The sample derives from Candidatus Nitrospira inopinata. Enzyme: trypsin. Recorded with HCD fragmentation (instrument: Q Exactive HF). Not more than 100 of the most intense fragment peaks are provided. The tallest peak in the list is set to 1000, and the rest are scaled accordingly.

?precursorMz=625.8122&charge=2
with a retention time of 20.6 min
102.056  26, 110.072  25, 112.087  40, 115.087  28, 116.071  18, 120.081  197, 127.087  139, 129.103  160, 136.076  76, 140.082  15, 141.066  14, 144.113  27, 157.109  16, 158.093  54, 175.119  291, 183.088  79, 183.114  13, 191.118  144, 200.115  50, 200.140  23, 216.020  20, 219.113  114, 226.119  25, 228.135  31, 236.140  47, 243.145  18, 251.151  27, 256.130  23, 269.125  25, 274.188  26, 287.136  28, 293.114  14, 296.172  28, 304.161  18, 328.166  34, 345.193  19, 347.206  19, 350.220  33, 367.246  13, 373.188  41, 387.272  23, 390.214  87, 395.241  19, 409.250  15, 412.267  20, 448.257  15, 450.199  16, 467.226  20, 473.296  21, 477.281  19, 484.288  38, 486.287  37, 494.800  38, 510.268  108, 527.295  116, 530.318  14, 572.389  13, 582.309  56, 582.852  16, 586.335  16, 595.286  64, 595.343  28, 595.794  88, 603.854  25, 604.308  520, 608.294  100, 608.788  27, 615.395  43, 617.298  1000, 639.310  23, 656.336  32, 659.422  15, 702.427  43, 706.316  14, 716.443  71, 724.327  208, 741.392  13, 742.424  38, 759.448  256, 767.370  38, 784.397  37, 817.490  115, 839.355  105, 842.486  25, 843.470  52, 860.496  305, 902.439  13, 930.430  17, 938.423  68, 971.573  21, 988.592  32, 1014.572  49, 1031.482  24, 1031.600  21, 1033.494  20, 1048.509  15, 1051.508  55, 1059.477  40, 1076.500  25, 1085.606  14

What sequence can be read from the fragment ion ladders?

At charge 2+, a precursor m/z of 625.8122 gives a neutral mass of 1249.610 Da.

y-ion series, C-terminus onward, starting at 19.018 (water plus a proton):
y1 175.119: +156.101 = R
y2 304.161: +129.042 = E
y3 467.226: +163.065 = Y
y4 595.286: +128.060 = Q
y5 724.327: +129.041 = E
y6 839.355: +115.028 = D
y7 938.423: +99.068 = V
y8 1051.508: +113.085 = L/I
Delta mass, final y ion to intact peptide (MH+): 199.11 = perhaps A + Q (order unknown)

b ions in order from the N-terminus, measured from a proton (1.007):
b 200.115: +199.108 = perhaps A + Q (order unknown)
b 412.267: +212.152 = perhaps L/I + V (order unknown)
b 527.295: +115.028 = D
b 656.336: +129.041 = E
b 784.397: +128.061 = Q
b 1076.500: +292.103 = perhaps E + Y (order unknown)
From the final b ion to the whole peptide (MH+ minus water): 156.11 = R

Together the steps give [199.108 Da]LVDEQYER, with each open stretch written as its mass. Read L as L or I.

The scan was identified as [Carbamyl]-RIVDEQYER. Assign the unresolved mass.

199.108: [Carbamyl]-R, 199.107 by calculation
Total: 1249.605 Da calculated, 1249.610 Da from the precursor.

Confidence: probable
What each peak is:
  102.06 immonium E
  112.09 immonium R-NH3
  136.08 immonium Y
  157.11 y(1)-H2O
  158.09 y(1)-NH3
  175.12 y(1)
  200.12 b(1)
  287.14 y(2)-NH3
  293.11 internal-YE
  296.17 b(2)-NH3
  304.16 y(2)
  395.24 b(3)-NH3
  412.27 b(3)
  450.20 y(3)-NH3
  467.23 y(3)
  510.27 b(4)-NH3
  527.30 b(4)
  595.29 y(4)
  617.30 p-NH3²⁺
  639.31 b(5)-NH3
  656.34 b(5)
  706.32 y(5)-H2O
  724.33 y(5)
  767.37 b(6)-NH3
  784.40 b(6)
  839.36 y(6)
  930.43 b(7)-NH3
  938.42 y(7)
  1033.49 y(8)-H2O
  1048.51 a(8)
  1051.51 y(8)
  1059.48 b(8)-NH3
  1076.50 b(8)